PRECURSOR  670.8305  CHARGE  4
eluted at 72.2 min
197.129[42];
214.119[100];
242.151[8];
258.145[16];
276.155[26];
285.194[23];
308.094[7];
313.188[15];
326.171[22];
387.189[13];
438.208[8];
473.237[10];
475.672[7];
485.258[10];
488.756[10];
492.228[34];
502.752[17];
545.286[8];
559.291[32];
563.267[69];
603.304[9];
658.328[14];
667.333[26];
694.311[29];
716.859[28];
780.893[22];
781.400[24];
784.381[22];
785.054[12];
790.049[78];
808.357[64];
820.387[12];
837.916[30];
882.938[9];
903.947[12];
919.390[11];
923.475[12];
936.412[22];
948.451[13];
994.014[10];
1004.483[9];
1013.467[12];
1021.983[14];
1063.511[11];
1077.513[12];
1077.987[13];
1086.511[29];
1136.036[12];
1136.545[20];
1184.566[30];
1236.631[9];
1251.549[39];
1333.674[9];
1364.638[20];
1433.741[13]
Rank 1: AAAVPVEFKEHHLSEVQNMASEEK (99%)
Chemical formula: C116H182N32O39S
Monoisotopic mass: 2679.2963 Da
Mass error: -1.3 ppm
Explained intensity: 68%
Cleavages seen: 14 of 23
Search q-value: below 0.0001
Organism: Mus musculus
Ion assignments: 214.119: b3, 790.049: y20³⁺, 563.267: y5, 808.357: y7, 197.129: int. VP, 1251.549: y11, 492.228: y4, 1184.566: y20²⁺, 1086.511: y18²⁺, 694.311: y6, 276.155: y2, 285.194: a4, 936.412: y8, 326.171: int. PVE, 1136.545: y19²⁺ iso1, 1364.638: y12, 258.145: y2-H2O, 313.188: b4, 1021.983: y17²⁺, 387.189: y3-H2O, 1077.987: y18-NH3²⁺, 948.451: y16²⁺, 1136.036: y19²⁺, 1077.513: y18-H2O²⁺, 1013.467: y17-NH3²⁺, 919.390: y8-NH3, 994.014: b18²⁺, 473.237: int. PVEF, 242.151: int. AAV

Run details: Sample organism: Mus musculus. Enzyme used for proteolysis: trypsin. Acquisition: HCD on Orbitrap Exploris 480.